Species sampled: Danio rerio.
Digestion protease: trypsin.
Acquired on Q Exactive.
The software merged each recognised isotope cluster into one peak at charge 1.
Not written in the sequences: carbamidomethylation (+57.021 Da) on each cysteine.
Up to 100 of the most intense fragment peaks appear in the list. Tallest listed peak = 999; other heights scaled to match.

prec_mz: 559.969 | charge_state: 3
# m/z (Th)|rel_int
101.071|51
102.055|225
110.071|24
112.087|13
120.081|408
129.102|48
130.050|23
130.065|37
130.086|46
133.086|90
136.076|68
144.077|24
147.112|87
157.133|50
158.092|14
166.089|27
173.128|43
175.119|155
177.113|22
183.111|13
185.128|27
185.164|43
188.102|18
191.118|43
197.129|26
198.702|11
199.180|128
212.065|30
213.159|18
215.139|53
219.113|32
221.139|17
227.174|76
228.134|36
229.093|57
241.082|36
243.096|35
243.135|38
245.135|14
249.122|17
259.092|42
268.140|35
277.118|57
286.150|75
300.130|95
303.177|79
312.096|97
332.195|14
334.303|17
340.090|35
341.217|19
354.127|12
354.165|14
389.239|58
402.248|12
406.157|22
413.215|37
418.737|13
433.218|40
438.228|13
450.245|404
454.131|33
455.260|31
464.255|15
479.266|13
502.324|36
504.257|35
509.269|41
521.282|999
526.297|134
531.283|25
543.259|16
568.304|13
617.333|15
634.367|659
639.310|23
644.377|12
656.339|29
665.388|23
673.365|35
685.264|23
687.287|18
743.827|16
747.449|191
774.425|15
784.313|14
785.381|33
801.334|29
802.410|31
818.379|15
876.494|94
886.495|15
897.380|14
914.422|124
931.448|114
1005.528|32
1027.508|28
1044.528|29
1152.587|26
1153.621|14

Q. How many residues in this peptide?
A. It contains 14 residues.

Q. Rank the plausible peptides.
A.
#1 LLNNAFEELLAFQR	very strong

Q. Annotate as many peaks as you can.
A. y1+ +R = 175.119, y2+ +Q = 303.177, y3+ +F = 450.245, y4+ +A = 521.282, y5+ +L = 634.367, y6+ +L = 747.449, y7+ +E = 876.494, y8+ +E = 1005.528, b2+ +LL = 227.174, b3+ +N = 341.217, b4+ +N = 455.260, b5+ +A = 526.297, b6+ +F = 673.365, b7+ +E = 802.410, b8+ +E = 931.448, b9+ +L = 1044.528, y1-NH3+ = 158.092, y2-NH3+ = 286.150, y3-NH3+ = 433.218, y4-NH3+ = 504.257, y5-NH3+ = 617.333, b5-NH3+ = 509.269, b6-NH3+ = 656.339, b7-NH3+ = 785.381, b8-NH3+ = 914.422, b9-NH3+ = 1027.508, a2+ = 199.180, int LA-CO = 157.133, int LA = 185.128, int AF-CO = 191.118, int EL-CO = 215.139, int AF = 219.113, int LN = 228.134, int NN = 229.093, int EE-H2O = 241.082, int EL = 243.135, int FE-CO = 249.122, int EE = 259.092, int FE = 277.118, int NNA = 300.130, int LAF = 332.195, int FEE = 406.157, int LNNA = 413.215, Q immonium = 101.071, E immonium = 102.055, R-NH3 immonium = 112.087, F immonium = 120.081

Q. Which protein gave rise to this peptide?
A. DNA replication licensing factor MCM3 (mcm3, Q5RIC5), residues 64 to 77.